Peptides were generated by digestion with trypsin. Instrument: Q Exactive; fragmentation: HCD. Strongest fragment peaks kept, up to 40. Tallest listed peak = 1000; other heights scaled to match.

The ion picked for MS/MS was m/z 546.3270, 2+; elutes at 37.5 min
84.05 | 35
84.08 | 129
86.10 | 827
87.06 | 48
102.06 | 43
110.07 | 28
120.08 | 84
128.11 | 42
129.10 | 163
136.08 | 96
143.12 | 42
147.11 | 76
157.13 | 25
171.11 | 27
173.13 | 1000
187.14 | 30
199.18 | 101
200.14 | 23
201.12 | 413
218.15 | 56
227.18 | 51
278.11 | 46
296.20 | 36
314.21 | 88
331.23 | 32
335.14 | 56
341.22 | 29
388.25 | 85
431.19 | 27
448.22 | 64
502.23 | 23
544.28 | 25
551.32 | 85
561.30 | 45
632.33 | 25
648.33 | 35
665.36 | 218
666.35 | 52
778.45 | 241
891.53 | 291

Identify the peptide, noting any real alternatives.
SILLNYGLAK (firm)

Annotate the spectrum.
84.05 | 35 [?]
84.08 | 129 [imm. K-NH3]
86.10 | 827 [imm. L/I]
87.06 | 48 [imm. N]
102.06 | 43 [?]
110.07 | 28 [?]
120.08 | 84 [?]
128.11 | 42 [?]
129.10 | 163 [y1-H2O]
136.08 | 96 [imm. Y]
143.12 | 42 [internal GL-CO]
147.11 | 76 [y1]
157.13 | 25 [?]
171.11 | 27 [internal GL]
173.13 | 1000 [a2]
187.14 | 30 [?]
199.18 | 101 [internal IL-CO]
200.14 | 23 [y2-H2O]
201.12 | 413 [b2]
218.15 | 56 [y2]
227.18 | 51 [internal IL]
278.11 | 46 [internal NY]
296.20 | 36 [b3-H2O]
314.21 | 88 [b3]
331.23 | 32 [y3]
335.14 | 56 [internal NYG]
341.22 | 29 [internal LLN]
388.25 | 85 [y4]
431.19 | 27 [?]
448.22 | 64 [internal LNYG]
502.23 | 23 [?]
544.28 | 25 [?]
551.32 | 85 [y5]
561.30 | 45 [?]
632.33 | 25 [?]
648.33 | 35 [y6-NH3]
665.36 | 218 [y6]
666.35 | 52 [?]
778.45 | 241 [y7]
891.53 | 291 [y8]

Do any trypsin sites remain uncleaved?
The peptide contains none.